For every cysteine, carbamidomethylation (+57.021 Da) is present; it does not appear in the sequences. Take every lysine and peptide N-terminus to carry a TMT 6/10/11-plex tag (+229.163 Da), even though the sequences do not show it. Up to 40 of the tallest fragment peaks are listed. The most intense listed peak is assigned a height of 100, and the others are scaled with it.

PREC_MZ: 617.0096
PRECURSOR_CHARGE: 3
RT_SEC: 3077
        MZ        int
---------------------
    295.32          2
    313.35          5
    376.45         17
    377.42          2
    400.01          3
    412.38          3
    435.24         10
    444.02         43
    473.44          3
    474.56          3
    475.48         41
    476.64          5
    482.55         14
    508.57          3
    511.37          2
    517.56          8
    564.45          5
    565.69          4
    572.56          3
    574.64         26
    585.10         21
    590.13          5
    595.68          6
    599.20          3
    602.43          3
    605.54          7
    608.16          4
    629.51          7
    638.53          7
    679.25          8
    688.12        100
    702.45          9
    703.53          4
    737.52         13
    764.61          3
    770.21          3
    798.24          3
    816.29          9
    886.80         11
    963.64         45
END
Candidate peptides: {"QEESLM(ox)PSQVVK": "almost certain, 99%"}
Mods: oxidation on M6
Calculated mass: 1848.0068 Da
Mass error: +0.1 ppm
Cleavages seen: 6 of 11
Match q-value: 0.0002
Protein: EH domain-containing protein 1 (EHD1, Q9H4M9)
Species: Homo sapiens
Annotation: 688.12 is b10 2+; 963.64 is b6; 444.02 is y6 2+; 475.48 is y2; 574.64 is y3 or b8 2+; 376.45 is y1; 482.55 is b6 2+; 737.52 is b11 2+ or y11-H2O 2+; 886.80 is y6; 435.24 is y6-H2O 2+ or y6-NH3 2+; 702.45 is y4; 517.56 is y7 2+; 638.53 is b9 2+; 476.64 is y2 13C; 377.42 is y1 13C

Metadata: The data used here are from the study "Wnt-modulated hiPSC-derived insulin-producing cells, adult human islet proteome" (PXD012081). Organism: Homo sapiens. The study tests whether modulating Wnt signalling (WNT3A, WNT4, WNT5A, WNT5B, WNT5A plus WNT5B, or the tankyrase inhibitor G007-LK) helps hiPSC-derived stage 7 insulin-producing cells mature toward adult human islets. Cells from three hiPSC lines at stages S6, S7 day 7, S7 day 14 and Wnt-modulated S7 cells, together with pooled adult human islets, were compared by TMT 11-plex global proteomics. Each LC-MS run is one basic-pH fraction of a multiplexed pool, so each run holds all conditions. Proteolysis: trypsin. The measurements used Orbitrap Fusion as the mass spectrometer and CID for fragmentation. Expect fragment mass errors of up to 0.5 m/z.